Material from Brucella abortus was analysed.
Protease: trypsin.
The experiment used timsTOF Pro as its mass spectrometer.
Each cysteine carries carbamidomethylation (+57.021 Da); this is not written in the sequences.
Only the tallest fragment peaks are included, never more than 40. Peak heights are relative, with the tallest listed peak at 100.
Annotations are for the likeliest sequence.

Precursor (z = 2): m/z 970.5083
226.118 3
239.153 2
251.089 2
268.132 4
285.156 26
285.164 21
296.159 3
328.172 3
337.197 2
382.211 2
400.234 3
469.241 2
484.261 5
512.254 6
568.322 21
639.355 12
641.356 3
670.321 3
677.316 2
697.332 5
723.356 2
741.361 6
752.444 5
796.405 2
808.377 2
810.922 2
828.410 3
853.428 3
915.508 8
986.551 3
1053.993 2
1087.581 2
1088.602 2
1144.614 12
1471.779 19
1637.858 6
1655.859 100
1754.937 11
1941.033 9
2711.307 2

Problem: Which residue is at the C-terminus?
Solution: R, that is, arginine.

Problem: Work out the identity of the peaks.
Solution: y17 (1655.859); b3 (285.156); y6 (568.322); y15 (1471.779); y7 (639.355); y12 (1144.614); y18 (1754.937); y9 (915.508); b17 (1637.858); internal PSPMV (512.254); b7 (697.332); y8 (752.444); b3-NH3 (268.132); y4 (400.234); internal PMV (328.172); internal APG (226.118); y10 (986.551); b9 (853.428); b4 (382.211); b5 (469.241); b8 (796.405); y11 (1087.581)

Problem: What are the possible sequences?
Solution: NAVPSPMVGTAYLAPAPGAR
Certainty: 99%
Not ruled out: none in contention

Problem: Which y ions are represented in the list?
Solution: y4, y6, y7, y8, y9, y10, y11, y12, y15, y17 and y18.

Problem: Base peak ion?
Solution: The signal at m/z 1655.859 is annotated y17: the last 17 residues (PSPMVGTAYLAPAPGAR), charge 1+.

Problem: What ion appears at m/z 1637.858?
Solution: The annotation at m/z 1637.858 is b17, which stands for the first 17 residues (NAVPSPMVGTAYLAPAP), charge 1+.